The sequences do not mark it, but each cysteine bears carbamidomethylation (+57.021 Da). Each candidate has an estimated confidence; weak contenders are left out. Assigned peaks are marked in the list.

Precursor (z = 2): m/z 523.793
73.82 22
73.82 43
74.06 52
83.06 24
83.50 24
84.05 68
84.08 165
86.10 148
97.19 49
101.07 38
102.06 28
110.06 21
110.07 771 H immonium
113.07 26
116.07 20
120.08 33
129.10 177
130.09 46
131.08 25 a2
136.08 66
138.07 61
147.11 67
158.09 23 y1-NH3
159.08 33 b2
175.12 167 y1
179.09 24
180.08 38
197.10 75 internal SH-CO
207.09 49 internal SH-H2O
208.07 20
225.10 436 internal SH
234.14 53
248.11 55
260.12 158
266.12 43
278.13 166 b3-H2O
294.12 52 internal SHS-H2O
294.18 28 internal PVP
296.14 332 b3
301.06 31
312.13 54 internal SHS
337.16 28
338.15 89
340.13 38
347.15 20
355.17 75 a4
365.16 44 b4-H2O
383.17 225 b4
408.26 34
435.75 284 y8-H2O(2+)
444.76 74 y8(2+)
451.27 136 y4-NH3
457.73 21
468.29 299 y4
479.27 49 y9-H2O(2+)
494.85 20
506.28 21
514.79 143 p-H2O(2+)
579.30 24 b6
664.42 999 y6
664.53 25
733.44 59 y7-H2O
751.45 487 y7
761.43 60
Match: ASHSPVPPVR - 99%
Molecular formula: C46H75N15O13 | Intensity explained: 72% | Backbone bonds with an ion: 5 of 9

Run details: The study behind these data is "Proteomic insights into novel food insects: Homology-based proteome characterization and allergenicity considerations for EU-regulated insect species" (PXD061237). Experimental condition: material: dried whole insect powder. Protease for the digest: trypsin. The instrument in this experiment was Q Exactive HF.